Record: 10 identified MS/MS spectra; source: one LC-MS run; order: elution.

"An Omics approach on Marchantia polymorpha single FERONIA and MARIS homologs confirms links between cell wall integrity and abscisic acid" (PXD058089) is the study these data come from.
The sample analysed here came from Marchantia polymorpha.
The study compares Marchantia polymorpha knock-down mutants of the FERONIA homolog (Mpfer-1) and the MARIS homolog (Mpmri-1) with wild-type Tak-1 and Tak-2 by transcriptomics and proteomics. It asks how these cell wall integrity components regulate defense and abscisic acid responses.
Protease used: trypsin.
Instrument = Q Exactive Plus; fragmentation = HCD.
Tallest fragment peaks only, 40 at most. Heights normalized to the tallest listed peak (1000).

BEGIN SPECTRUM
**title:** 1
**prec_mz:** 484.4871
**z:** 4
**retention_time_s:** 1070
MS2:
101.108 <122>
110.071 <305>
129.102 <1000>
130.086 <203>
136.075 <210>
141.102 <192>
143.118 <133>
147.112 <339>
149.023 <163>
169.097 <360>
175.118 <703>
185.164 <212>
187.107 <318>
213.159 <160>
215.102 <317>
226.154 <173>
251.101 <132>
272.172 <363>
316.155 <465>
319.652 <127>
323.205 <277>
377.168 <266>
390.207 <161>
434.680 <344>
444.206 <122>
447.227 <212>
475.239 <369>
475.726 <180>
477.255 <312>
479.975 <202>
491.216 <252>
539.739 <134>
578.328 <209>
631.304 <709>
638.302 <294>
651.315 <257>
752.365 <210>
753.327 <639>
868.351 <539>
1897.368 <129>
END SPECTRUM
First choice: KEADAHEAEPPKPETER at M+1 (90%)
Modifications: none | Elemental formula: C81H128N24O31 | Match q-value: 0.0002 | Order not shown by the fragments: K1-D4, A5-E9, P11-K12, P13-E16
Annotated peaks:
631.30	y5
175.12	y1
316.16	y5++
477.26	y8++
110.07	imm. H
323.21	int PPK
491.22	b9++
479.98	parent-NH3++++
539.74	b10++
101.11	a1
444.21	b4

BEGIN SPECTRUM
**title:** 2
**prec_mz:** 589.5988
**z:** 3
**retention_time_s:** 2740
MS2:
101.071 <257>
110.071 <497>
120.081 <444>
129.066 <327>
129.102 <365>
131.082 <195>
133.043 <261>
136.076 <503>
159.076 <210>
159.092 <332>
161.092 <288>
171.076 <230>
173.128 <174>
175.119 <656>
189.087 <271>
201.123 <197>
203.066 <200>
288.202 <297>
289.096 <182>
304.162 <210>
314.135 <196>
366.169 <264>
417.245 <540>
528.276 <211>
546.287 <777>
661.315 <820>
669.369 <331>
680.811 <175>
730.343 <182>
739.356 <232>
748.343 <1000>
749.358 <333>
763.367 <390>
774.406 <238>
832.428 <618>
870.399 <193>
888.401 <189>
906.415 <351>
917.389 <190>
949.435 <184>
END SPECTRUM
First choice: AGC(cam)VHSFTGTSDELER at M+1 (99%)
Modifications: carbamidomethylation on C3 | Elemental formula: C72H112N22O28S | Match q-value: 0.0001 | Order not shown by the fragments: A1-G2, V4-T8
Annotated peaks:
748.34	y6
661.32	y5
546.29	y4
175.12	y1
417.25	y3
110.07	imm. H
120.08	imm. F
906.42	y8
129.07	b2
161.09	int TS-CO
189.09	int TS
133.04	imm. C(cam)
101.07	a2
171.08	int TS-H2O
528.28	y4-H2O
159.08	int TG
304.16	y2
203.07	int SD
131.08	int TG-CO
917.39	b9
888.40	y8-H2O
730.34	y6-H2O
289.10	b3
680.81	y12-H2O++

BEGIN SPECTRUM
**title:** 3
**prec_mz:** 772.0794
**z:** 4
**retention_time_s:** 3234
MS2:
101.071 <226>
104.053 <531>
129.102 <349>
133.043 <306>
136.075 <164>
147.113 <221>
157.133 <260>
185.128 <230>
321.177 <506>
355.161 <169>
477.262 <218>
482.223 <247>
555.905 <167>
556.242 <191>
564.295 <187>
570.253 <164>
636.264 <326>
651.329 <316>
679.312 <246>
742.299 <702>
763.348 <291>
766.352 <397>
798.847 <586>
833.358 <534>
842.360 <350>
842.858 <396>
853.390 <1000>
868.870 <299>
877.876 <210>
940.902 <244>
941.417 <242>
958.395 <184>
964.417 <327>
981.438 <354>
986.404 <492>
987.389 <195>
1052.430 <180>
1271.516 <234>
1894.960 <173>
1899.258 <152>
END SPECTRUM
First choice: TSLDNHYHTSDPDLSAC(cam)GMQSDSSGVSSK at M+2 (99%)
Modifications: carbamidomethylation on C17 | Elemental formula: C123H191N37O52S2 | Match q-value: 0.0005 | Order not shown by the fragments: T1-S10, P12-D13, C17-G18, G25-V26
Annotated peaks:
853.39	y9
742.30	b13++
798.85	b14++
833.36	b15-H2O++
104.05	imm. M
321.18	y3
986.40	b18++
766.35	y8
842.86	b15++ M+1
981.44	y10
842.36	b15++
129.10	y1-H2O
964.42	y19++
636.26	b11++
651.33	y7
133.04	imm. C(cam)
868.87	b16-H2O++
482.22	y10-H2O++
1271.52	b11
101.07	imm. Q
147.11	y1
477.26	y5
877.88	b16++
564.30	y6
1052.43	b9-NH3
136.08	imm. Y

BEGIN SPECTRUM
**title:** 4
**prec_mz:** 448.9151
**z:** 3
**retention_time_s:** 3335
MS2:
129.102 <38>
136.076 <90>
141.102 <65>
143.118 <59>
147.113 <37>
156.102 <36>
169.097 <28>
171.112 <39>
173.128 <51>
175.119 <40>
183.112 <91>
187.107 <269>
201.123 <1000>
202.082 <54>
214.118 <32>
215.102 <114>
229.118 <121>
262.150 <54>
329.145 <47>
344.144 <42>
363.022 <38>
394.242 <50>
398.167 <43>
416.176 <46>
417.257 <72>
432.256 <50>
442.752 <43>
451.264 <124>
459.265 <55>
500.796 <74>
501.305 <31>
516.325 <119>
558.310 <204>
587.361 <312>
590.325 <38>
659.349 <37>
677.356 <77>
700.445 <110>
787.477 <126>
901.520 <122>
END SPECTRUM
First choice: DLDVNSLAVNRK at M+1 (99%)
Modifications: none | Elemental formula: C56H98N18O20 | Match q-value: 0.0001 | Organism: Marchantia polymorpha | Order not shown by the fragments: D1-L2, N10-R11
Annotated peaks:
201.12	a2
587.36	y5
187.11	int DV-CO
558.31	y10++
787.48	y7
451.26	y8++
901.52	y8
229.12	b2
516.33	y4
215.10	int DV
700.45	y6
500.80	y9++
417.26	y3
143.12	int AV-CO
202.08	int NS
394.24	y7++
329.15	int DVN
416.18	int DVNS
442.75	y8-NH3++
344.14	b3
171.11	int AV
129.10	y1-H2O
147.11	y1
214.12	int VN

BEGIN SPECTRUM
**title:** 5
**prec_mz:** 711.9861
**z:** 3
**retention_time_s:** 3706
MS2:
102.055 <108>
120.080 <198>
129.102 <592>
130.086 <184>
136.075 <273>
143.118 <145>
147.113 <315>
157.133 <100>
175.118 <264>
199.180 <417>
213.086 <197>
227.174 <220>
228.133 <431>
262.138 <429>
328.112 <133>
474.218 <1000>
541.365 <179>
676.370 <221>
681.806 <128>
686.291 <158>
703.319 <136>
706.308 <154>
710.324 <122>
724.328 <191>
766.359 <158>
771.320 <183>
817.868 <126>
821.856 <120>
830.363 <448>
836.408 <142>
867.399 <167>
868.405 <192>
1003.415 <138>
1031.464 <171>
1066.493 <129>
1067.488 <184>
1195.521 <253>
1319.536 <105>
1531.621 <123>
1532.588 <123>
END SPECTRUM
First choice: KPEDWDDREYIPDPDDK at M+1 (90%)
Modifications: none | Elemental formula: C93H133N23O35 | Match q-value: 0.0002 | Order not shown by the fragments: K1-D6, D7-I11, P12-D13, P14-D15
Annotated peaks:
474.22	y4
129.10	y1-H2O
830.36	b13++
262.14	y2
147.11	y1
136.08	imm. Y
724.33	b11++
130.09	y1-NH3
771.32	b6
686.29	y6
328.11	int DPD
681.81	y11++
821.86	b13-NH3++
102.06	imm. E

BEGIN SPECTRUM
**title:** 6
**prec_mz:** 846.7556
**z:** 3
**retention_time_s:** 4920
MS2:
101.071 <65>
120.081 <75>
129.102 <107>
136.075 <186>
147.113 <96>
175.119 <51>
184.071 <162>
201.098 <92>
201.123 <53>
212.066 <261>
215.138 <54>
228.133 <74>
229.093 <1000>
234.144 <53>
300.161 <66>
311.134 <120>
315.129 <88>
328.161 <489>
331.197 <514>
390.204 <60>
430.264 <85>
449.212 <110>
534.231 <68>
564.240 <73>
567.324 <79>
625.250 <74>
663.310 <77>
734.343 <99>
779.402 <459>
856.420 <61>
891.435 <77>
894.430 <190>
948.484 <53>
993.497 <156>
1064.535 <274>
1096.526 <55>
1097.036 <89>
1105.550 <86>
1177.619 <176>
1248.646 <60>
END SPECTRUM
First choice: NNVQDALAAYNNALAVDPDHVPSK at M+2 (90%)
Modifications: none | Elemental formula: C109H170N32O38 | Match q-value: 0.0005 | Order not shown by the fragments: Q4-L7, A8-N12, P18-D19
Annotated peaks:
229.09	b2
331.20	y3
328.16	b3
779.40	y7
1064.54	y10
212.07	b2-NH3
894.43	y8
136.08	imm. Y
1177.62	y11
993.50	y9
311.13	b3-NH3
449.21	int PDHV
129.10	y1-H2O
147.11	y1
201.10	a2
1097.04	y21-NH3++ M+1
315.13	int QDA
430.26	y4
567.32	y5
891.44	y17++
625.25	b6-NH3
228.13	int VQ
101.07	imm. Q
1248.65	y12
390.20	y7++
1096.53	y21-NH3++
234.14	y2

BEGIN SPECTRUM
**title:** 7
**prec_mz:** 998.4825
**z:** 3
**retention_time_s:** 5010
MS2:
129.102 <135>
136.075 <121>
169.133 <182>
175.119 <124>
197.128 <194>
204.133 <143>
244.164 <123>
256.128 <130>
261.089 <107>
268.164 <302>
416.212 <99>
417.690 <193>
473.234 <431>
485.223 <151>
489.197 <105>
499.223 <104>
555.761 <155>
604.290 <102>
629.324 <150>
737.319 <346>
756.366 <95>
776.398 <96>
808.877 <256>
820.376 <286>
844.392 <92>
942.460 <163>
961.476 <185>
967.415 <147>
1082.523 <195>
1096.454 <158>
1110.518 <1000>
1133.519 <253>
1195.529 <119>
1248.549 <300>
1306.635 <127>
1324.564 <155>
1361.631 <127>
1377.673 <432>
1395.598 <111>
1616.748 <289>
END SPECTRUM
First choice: SRDYTNPYLPVAPSAIDGN(deam)GQFGVGPDGK (95%)
Modifications: deamidation on N19 | Elemental formula: C132H197N35O45 | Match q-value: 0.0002 | Organism: Marchantia polymorpha | Order not shown by the fragments: S1-N6, P13-A15, G18-N19, G20-Q21, G23-V24, P26-D27, G28-K29
Annotated peaks:
1110.52	b9
1377.67	b12
473.23	y5
737.32	b6
268.16	int PVA
1248.55	y13
1616.75	y17
808.88	y17++
1133.52	y12
1082.52	a9
197.13	int PV
417.69	b7++
961.48	y10
169.13	int PV-CO
942.46	y20++
555.76	b9++
629.32	y7
204.13	y2
129.10	y1-H2O
256.13	int APS
1306.64	b11
1361.63	y14
136.08	imm. Y
499.22	b8++
604.29	b10++
416.21	y4
776.40	y8
844.39	y18++

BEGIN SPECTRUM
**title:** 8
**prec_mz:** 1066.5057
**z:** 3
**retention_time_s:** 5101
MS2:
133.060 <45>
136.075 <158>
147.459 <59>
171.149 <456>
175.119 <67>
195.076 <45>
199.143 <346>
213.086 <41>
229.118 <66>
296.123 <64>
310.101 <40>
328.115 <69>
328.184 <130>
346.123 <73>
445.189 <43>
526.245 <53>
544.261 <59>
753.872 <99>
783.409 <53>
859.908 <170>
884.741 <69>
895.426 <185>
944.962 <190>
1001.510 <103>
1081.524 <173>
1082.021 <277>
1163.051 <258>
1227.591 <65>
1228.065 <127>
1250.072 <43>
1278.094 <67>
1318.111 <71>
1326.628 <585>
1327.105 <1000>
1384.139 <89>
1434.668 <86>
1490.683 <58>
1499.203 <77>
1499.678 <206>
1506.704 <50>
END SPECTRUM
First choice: VVETDPTEYC(cam)IVAPDTEIFC(cam)EGEPIRR at M+2 (99%)
Modifications: carbamidomethylation on C10 and carbamidomethylation on C20 | Elemental formula: C138H215N35O48S2 | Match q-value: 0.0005 | Organism: Marchantia polymorpha | Order not shown by the fragments: P14-D15, T16-R26
Annotated peaks:
1326.63	y22++
171.15	a2
199.14	b2
1082.02	y18++ M+1
1163.05	y19++
944.96	y16++
895.43	y15++
1081.52	y18++
859.91	y14++
136.08	imm. Y
328.18	b3
1001.51	y17++
753.87	y12++
1384.14	y23++
1434.67	y24++
1499.20	y25++
346.12	int ETD
1318.11	y22-NH3++
328.12	int ETD-H2O
1278.09	y21++
175.12	y1
229.12	int VE
1227.59	y20++
544.26	b5
1490.68	y25-NH3++
526.25	b5-H2O
445.19	int VETD
213.09	int DP

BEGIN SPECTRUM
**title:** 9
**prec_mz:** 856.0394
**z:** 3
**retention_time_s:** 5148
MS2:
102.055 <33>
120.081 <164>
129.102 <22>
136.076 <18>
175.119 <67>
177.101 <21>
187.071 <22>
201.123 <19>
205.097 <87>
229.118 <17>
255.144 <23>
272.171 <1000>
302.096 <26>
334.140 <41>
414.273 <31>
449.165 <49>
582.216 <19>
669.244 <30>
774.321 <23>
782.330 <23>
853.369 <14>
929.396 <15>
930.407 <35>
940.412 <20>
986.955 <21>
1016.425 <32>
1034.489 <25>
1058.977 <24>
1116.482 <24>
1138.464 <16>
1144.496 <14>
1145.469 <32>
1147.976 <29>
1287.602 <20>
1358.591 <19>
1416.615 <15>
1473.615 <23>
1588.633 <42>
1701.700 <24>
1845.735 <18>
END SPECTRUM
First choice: FGEDGSLDDNVESFLSHEEADPR at M+1 (99%)
Modifications: none | Elemental formula: C108H157N29O44 | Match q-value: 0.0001 | Organism: Marchantia polymorpha | Order not shown by the fragments: F1-G2, G5-S6, D8-V11, S13-L15, H17-D21
Annotated peaks:
272.17	y2
120.08	imm. F
205.10	b2
175.12	y1
449.17	b4
334.14	b3
930.41	y16++
102.06	imm. E
302.10	int GED
1058.98	y19++
1116.48	y20++
255.14	y2-NH3
187.07	int GE
177.10	a2
986.96	y17++
940.41	y8
1287.60	y11
201.12	int SL
229.12	int LD
1138.46	b21-H2O++
1416.62	y12
853.37	y7

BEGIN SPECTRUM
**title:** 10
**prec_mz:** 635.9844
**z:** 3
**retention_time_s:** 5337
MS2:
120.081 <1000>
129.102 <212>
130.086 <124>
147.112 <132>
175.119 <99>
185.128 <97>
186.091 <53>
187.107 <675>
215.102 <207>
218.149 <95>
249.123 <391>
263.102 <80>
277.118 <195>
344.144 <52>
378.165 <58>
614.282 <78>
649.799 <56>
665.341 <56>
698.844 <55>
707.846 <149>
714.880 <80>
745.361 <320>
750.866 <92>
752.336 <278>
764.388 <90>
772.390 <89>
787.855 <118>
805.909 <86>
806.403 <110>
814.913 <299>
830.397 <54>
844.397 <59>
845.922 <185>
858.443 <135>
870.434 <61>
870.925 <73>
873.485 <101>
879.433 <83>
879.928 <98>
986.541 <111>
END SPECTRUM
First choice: DVFDVEDVKLPTWADR at M+1 (99%)
Modifications: none | Elemental formula: C86H129N21O28 | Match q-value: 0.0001 | Organism: Marchantia polymorpha | Order not shown by the fragments: D1-V2, E6-V8, P11-D15
Annotated peaks:
120.08	imm. F
187.11	a2
745.36	y6
215.10	b2
845.92	y14++
858.44	y7
986.54	y8
175.12	y1
772.39	y13++
263.10	int FD
714.88	y12++
665.34	y11++
344.14	int DVE